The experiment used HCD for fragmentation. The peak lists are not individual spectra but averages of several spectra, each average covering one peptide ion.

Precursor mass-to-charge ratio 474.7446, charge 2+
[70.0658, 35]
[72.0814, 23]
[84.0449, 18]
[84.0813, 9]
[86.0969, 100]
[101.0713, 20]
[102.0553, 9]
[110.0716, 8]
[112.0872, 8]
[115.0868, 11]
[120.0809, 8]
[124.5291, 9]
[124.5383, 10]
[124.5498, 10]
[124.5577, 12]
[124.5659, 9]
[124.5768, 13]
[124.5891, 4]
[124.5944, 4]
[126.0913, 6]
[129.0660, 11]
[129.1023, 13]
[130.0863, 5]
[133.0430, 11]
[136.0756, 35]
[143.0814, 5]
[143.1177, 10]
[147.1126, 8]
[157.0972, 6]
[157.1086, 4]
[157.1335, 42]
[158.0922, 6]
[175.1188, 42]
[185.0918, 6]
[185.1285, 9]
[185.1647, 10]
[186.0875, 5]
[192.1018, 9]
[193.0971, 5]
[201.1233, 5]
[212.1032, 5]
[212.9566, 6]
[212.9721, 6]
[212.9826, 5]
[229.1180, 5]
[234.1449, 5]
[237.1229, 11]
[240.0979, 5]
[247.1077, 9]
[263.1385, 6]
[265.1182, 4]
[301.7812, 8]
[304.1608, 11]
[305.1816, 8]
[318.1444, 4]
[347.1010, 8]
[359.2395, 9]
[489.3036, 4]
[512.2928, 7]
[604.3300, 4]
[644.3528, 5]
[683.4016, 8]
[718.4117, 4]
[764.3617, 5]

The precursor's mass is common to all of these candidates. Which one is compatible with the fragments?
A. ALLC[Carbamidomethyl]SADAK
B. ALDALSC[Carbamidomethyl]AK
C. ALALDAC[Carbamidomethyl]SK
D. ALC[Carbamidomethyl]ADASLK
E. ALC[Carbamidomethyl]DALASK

E, that is, ALC[Carbamidomethyl]DALASK. b and y ion matches: 3 for A, 3 for B, 4 for C, 4 for D and 7 for E.

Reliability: very strong
Identified fragments: imm. L/I = 86.0969 | a2 = 157.1335 | y1-18 = 129.1023 | imm. C(cam) = 133.0430 | imm. K-17 = 84.0813 | b2 = 185.1285 | y1 = 147.1126 | internal C[Carbamidomethyl]DA = 347.1010 | y3 = 305.1816 | y7 = 764.3617 | y2 = 234.1449 | y4-17(2+) = 201.1233 | y1-17 = 130.0863 | y6 = 604.3300 | y5 = 489.3036